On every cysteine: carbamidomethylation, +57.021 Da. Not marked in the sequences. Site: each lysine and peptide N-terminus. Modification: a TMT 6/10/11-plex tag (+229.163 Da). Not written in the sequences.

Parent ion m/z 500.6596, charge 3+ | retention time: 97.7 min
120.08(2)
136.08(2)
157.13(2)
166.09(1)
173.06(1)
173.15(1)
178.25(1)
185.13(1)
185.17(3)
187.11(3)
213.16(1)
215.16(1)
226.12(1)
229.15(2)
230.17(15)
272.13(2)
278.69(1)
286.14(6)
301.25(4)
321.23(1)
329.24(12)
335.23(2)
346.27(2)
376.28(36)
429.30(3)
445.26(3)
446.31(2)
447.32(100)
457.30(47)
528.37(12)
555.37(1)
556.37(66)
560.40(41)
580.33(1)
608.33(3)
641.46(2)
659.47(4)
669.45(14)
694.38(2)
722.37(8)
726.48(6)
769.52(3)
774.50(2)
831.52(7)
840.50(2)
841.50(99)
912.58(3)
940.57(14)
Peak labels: 376.28 y1 +K, 447.32 y2 +A, 560.40 y3 +I, 659.47 y4 +V, 774.50 y5 +D, 831.52 y6 +G, 329.24 b1 +V, 457.30 b2 +Q, 556.37 b3 +V, 669.45 b4 +I, 726.48 b5 +G, 841.50 b6 +D, 940.57 b7 +V, 641.46 y4-H2O, 301.25 a1, 429.30 a2, 528.37 a3, 912.58 a7, 157.13 int(IA-CO), 173.06 int(GD), 185.13 int(IA), 185.17 int(VI-CO), 213.16 int(VI), 272.13 int(GDV), 286.14 int(IGD), 230.17 cleaved tag
Hits:
  VQVIGDVIAK: 99%
Formula: C63[13C]8H124N14[15N]2O18 | Theoretical neutral mass: 1498.9489 Da | Precursor error: +5.4 ppm | Matched intensity: 92% | Organism: Desulfitobacterium hafniense | Order not fixed by the main ion series: none

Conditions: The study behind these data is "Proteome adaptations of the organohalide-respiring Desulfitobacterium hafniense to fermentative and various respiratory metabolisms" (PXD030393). The sample is from Desulfitobacterium hafniense DCB-2. Cell pellets sonicated, SDS-solubilised, FASP digestion with Lys-C/trypsin, TMT10plex labelling, pooled, OFF-Gel fractionation into 12 fractions; nano RP C18 LC on Orbitrap Fusion Lumos, top-speed DDA with HCD. Conditions of this sample: strain: DCB-2; material: cells; extract: OFF-Gel peptide fraction; fraction: 06. Enzyme: trypsin. Instrument: Orbitrap Fusion Lumos; fragmentation: HCD.